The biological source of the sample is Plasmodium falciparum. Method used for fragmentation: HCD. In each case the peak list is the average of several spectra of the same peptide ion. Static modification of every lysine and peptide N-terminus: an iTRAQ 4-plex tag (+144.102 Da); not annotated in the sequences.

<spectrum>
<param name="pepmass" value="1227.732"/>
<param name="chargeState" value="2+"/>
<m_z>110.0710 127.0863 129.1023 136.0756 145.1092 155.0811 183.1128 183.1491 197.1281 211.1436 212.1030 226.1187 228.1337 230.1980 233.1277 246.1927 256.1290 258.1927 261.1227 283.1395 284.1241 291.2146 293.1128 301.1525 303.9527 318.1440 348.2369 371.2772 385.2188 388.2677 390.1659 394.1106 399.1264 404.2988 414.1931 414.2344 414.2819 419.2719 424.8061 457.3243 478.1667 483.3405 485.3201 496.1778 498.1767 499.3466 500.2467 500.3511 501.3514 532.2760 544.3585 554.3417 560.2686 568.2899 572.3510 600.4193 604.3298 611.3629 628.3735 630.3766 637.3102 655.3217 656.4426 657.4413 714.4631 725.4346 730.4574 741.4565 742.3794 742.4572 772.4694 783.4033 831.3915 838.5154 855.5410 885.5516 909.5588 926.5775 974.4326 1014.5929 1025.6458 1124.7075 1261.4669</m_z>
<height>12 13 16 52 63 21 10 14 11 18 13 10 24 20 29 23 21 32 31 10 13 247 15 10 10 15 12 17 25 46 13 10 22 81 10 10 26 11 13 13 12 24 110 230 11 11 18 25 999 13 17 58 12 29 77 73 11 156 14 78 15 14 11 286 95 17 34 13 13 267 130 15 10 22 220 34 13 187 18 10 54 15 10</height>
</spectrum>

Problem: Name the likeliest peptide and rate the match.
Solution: ILNSGLLAVVGPYEINGVPLK
Conf.: 99%

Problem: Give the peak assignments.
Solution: 501.3514 = y_3, 657.4413 = y_5, 742.4572 = b_6, 291.2146 = y_1, 855.5410 = b_7, 926.5775 = b_8, 611.3629 = b_5-18, 485.3201 = b_3, 714.4631 = a_6, 404.2988 = y_2, 572.3510 = b_4, 600.4193 = y_4, 145.1092 = tag ion, 554.3417 = b_4-18, 1025.6458 = b_9, 136.0756 = immonium Y, 258.1927 = b_1, 261.1227 = PY internal, 233.1277 = PY-28 internal, 483.3405 = y_3-18, 228.1337 = LN internal, 838.5154 = b_7-17, 155.0811 = GP internal, 230.1980 = a_1, 211.1436 = PL internal, 725.4346 = b_6-17, 544.3585 = a_4, 371.2772 = b_2, 293.1128 = YE internal, 1124.7075 = b_10, 318.1440 = GPY internal, 183.1491 = PL-28 internal, 457.3243 = a_3, 127.0863 = GP-28 internal, 909.5588 = b_8-17, 390.1659 = PYE internal, 197.1281 = VP internal, 414.1931 = EING internal

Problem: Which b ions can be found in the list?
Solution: b1, b2, b3, b4, b6, b7, b8, b9 and b10.

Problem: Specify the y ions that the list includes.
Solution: y1, y2, y3, y4 and y5.

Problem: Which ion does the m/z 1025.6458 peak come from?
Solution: Peak m/z 1025.6458 -> b_9: the first 9 residues (ILNSGLLAV), charge 1+.